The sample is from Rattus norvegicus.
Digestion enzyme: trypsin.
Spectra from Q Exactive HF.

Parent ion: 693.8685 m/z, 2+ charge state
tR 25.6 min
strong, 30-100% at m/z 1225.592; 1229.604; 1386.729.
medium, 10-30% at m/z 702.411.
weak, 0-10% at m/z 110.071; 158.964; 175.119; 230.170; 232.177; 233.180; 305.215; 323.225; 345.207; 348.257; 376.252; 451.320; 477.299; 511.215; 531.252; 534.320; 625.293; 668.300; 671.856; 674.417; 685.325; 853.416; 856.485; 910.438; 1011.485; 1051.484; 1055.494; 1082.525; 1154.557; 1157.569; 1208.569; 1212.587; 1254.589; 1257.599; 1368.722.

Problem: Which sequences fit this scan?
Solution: [+304.2071]-ATGPAPGPSGDR, probability 99%

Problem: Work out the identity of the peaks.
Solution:
y1 175.12
tag ion 305.22
a1 348.26
b1 376.25
b2 477.30
y5 531.25
b3 534.32
y7-NH3 668.30
a5 674.42
y7 685.33
b5 702.41
y9 853.42
b7 856.49
y10 910.44
y11 1011.49
precursor 1386.73

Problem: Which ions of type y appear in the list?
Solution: y1, y5, y7, y9, y10 and y11.